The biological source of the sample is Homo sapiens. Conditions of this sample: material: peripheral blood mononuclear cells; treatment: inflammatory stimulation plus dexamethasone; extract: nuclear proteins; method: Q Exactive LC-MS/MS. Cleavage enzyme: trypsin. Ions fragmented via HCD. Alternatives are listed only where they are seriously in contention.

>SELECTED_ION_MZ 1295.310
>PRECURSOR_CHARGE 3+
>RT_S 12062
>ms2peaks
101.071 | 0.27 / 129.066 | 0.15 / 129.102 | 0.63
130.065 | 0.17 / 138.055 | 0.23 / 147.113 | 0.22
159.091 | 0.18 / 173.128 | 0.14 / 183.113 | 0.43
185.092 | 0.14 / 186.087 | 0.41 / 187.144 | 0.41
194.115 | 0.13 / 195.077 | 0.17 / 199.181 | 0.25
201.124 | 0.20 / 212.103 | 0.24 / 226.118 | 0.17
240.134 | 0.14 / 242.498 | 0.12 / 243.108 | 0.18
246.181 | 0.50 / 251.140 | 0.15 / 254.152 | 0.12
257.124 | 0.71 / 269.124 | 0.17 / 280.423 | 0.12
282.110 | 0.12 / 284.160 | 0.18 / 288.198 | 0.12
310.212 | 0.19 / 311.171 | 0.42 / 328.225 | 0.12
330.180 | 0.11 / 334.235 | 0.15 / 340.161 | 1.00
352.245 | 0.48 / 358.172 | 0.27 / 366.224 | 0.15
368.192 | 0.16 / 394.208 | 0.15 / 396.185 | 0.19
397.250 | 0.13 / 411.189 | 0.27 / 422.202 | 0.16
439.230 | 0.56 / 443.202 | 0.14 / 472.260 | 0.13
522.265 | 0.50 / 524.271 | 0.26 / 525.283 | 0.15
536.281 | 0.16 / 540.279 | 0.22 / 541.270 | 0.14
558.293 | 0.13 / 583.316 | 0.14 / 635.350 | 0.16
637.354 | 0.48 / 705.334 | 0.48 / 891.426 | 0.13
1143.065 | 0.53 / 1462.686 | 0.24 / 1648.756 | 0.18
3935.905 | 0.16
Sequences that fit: {"AGQTVTIWAANAGVTASPPTDLIWKNQNSWGTGEDVK": "90%"}
Molecular formula: C172H263N47O56; Intensity explained: 49%; From protein: Lamin-B1 (LMNB1, P20700); Position in protein: 492-528; Neutral mass: 3882.908 Da; Stretches of unproven order: A1-G2, V5-T6, I7-S17, P18-I23, K25-S29, G31-D35
Fragment assignments: {"101.071": "a2", "129.066": "b2", "129.102": "y1-H2O", "147.113": "y1", "159.091": "imm(W)", "243.108": "int NAG", "246.181": "y2", "257.124": "b3", "330.180": "a4", "340.161": "b4-H2O", "358.172": "b4", "411.189": "int PPTD", "439.230": "b5-H2O", "443.202": "int WAAN", "524.271": "int PPTDL", "540.279": "b6-H2O", "558.293": "b6", "637.354": "int PPTDLI", "705.334": "y7", "891.426": "y8", "1143.065": "y20^2+", "1462.686": "y13", "1648.756": "y14"}